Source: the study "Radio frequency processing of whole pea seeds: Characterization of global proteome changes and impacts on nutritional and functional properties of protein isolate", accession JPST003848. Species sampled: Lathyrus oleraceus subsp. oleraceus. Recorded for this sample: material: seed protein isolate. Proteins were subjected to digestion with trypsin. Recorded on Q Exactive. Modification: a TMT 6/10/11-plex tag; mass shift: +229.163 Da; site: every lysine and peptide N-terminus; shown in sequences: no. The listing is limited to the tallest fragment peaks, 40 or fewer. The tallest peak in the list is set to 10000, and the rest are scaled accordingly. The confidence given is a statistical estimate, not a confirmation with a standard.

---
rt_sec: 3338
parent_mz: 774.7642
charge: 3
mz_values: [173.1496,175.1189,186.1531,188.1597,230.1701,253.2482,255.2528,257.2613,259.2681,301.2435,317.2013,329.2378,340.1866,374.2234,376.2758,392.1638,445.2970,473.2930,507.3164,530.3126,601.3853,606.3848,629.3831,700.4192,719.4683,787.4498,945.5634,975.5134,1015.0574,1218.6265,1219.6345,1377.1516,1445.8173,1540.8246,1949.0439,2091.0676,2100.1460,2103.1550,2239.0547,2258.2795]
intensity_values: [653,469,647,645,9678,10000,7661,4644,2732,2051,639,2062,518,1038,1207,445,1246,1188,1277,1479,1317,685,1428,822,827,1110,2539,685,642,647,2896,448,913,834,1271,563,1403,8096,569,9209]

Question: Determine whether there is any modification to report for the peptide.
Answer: Yes, it carries oxidation on M11.

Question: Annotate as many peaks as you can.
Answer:
* 376.28 = y1
* 507.32 = y2
* 606.38 = y3
* 719.47 = y4
* 945.56 = y6
* 1949.04 = y16
* 317.20 = b1
* 374.22 = b2
* 473.29 = b3
* 530.31 = b4
* 629.38 = b5
* 700.42 = b6
* 787.45 = b7
* 975.51 = b9
* 445.30 = a3
* 601.39 = a5
* 340.19 = internal-PEL
* 230.17 = tag ion

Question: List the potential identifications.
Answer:
- SGVGVASMGVM[Oxidation]RPELVMK (95%)
- SGVGVASM[Oxidation]GVMRPELVMK (5%)
These differ only in where the modification sits.

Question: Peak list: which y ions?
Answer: y1, y2, y3, y4, y6 and y16.

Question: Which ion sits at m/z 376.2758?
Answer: The ion y1 gives the peak at m/z 376.2758; it corresponds to the last residue (K), charge 1+.

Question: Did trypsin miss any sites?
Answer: None.

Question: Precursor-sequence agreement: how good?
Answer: Against the calculated m/z of 774.7631, the error is +1.4 ppm.